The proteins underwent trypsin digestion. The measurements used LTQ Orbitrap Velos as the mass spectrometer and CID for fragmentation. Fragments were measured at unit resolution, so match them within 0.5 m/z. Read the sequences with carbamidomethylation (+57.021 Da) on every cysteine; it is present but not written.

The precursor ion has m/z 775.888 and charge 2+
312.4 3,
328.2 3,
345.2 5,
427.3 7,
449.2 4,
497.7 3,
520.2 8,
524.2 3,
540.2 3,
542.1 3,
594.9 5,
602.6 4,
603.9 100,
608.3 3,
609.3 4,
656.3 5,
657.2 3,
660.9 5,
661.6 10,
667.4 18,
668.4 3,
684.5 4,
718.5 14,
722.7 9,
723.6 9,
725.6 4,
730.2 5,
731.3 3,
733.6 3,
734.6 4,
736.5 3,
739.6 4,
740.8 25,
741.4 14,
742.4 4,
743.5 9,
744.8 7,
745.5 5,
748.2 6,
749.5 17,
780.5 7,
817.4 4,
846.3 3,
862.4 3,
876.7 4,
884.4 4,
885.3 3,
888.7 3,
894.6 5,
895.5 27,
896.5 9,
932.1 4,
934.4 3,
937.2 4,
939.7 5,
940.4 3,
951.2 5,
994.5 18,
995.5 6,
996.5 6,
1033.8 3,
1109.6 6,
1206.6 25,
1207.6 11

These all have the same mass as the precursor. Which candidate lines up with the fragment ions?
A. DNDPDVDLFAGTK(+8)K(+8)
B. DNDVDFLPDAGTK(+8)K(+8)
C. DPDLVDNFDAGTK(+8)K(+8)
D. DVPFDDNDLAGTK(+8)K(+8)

A = DNDPDVDLFAGTK(+8)K(+8). The matched b and y ions number 15 for A, 7 for B, 6 for C and 7 for D.

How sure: very strong
Assigned peaks: 328.2 = b3-NH3, 345.2 = b3, 449.2 = y4, 497.7 = y9^2, 520.2 = y5, 540.2 = b5-NH3, 603.9 = y11^2, 656.3 = b6, 661.6 = y12^2, 667.4 = y6, 668.4 = y6 iso1, 718.5 = y13^2, 780.5 = y7, 884.4 = b8, 895.5 = y8, 896.5 = y8 iso1, 994.5 = y9, 995.5 = y9 iso1, 1109.6 = y10, 1206.6 = y11, 1207.6 = y11 iso1